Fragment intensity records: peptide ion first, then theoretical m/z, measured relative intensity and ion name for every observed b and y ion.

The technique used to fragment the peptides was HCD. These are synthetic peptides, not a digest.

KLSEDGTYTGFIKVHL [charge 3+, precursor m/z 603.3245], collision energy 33
[132.102,21] "y1";
[242.186,30] "b2";
[269.161,100] "y2";
[305.208,8] "y5(2+)";
[329.218,4] "b3";
[366.182,4] "b7(2+)";
[368.229,32] "y3";
[378.742,15] "y6(2+)";
[407.253,25] "y7(2+)";
[457.777,23] "y8(2+)";
[496.324,45] "y4";
[498.238,8] "b9(2+)";
[539.308,8] "y9(2+)";
[573.288,9] "b5";
[609.408,30] "y5";
[618.343,4] "y11(2+)";
[630.309,11] "b6";
[675.856,6] "y12(2+)";
[731.357,47] "b7";
[740.378,2] "y13(2+)";
[756.477,11] "y6";
[770.406,6] "b14(2+)";
[783.894,13] "y14(2+)";
[813.498,36] "y7";
[838.936,4] "b15(2+)";
[840.436,6] "y15(2+)";
[894.420,17] "b8";
[914.546,21] "y8";
[1052.490,8] "b10";
[1077.609,8] "y9";
[1199.558,4] "b11"

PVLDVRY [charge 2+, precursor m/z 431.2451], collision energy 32
[182.081,5] "y1";
[197.128,23] "b2";
[310.213,1] "b3";
[338.182,2] "y2";
[425.239,3] "b4";
[437.251,100] "y3";
[552.278,17] "y4";
[665.362,58] "y5";
[764.430,36] "y6"

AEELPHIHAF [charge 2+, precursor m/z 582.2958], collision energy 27
[166.086,61] "y1";
[201.087,53] "b2";
[237.123,14] "y2";
[330.130,58] "b3";
[361.193,12] "y6(2+)";
[374.182,16] "y3";
[443.214,13] "b4";
[464.238,13] "b8(2+)";
[482.256,15] "y8(2+)";
[487.266,9] "y4";
[499.756,11] "b9(2+)";
[546.777,6] "y9(2+)";
[624.325,6] "y5";
[677.325,3] "b6";
[721.378,100] "y6";
[790.409,7] "b7";
[834.462,16] "y7";
[927.468,11] "b8";
[963.505,28] "y8";
[998.505,6] "b9"

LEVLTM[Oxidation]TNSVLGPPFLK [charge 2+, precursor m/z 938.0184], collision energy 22
[147.113,8] "y1";
[243.134,17] "b2";
[260.197,11] "y2";
[342.202,38] "b3";
[407.265,1] "y3";
[455.286,19] "b4";
[504.318,6] "y4";
[556.334,12] "b5";
[601.371,59] "y5";
[658.392,100] "y6";
[660.355,3] "y12(2+)";
[703.370,13] "b6";
[710.879,15] "y13(2+)";
[767.421,32] "y14(2+)";
[771.476,53] "y7";
[804.417,8] "b7";
[816.955,46] "y15(2+)";
[870.545,11] "y8";
[881.476,4] "y16(2+)";
[918.460,6] "b8";
[957.577,17] "y9";
[1005.492,8] "b9";
[1071.620,20] "y10";
[1104.561,17] "b10";
[1172.667,34] "y11";
[1217.645,36] "b11";
[1274.666,24] "b12";
[1319.703,29] "y12";
[1420.750,55] "y13";
[1533.834,17] "y14";
[1615.840,4] "b15";
[1632.903,3] "y15";
[1728.924,4] "b16"

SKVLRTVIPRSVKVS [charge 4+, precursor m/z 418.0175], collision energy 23
[106.050,5] "y1";
[216.134,5] "b2";
[452.289,15] "y12(3+)";
[485.312,100] "y13(3+)";
[488.984,10] "b13(3+)";
[522.007,10] "b14(3+)";
[528.010,10] "y14(3+)";
[732.972,5] "b13(2+)"

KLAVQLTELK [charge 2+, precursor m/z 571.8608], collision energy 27
[147.113,26] "y1";
[242.186,25] "b2";
[260.197,54] "y2";
[313.223,11] "b3";
[389.239,5] "y3";
[412.292,12] "b4";
[415.753,1] "y7(2+)";
[442.266,3] "b8(2+)";
[490.287,12] "y4";
[507.813,3] "y9(2+)";
[540.350,4] "b5";
[603.371,13] "y5";
[653.434,7] "b6";
[731.430,26] "y6";
[754.482,4] "b7";
[830.498,25] "y7";
[883.525,38] "b8";
[901.535,100] "y8";
[996.609,18] "b9";
[1014.619,59] "y9"

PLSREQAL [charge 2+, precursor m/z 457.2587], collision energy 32
[132.102,17] "y1";
[203.139,7] "y2";
[211.144,10] "b2";
[292.164,3] "b5(2+)";
[356.193,22] "b6(2+)";
[391.711,8] "b7(2+)";
[454.277,2] "b4";
[583.320,5] "b5";
[616.341,4] "y5";
[703.373,100] "y6";
[711.378,18] "b6";
[782.416,13] "b7";
[816.457,80] "y7"

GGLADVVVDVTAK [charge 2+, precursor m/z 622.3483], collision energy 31
[147.113,9] "y1";
[218.150,10] "y2";
[228.134,86] "b3";
[299.171,19] "b4";
[319.198,21] "y3";
[414.198,18] "b5";
[418.266,19] "y4";
[513.267,15] "b6";
[533.293,28] "y5";
[632.361,53] "y6";
[731.430,100] "y7";
[830.498,39] "y8";
[945.525,76] "y9";
[1016.562,46] "y10"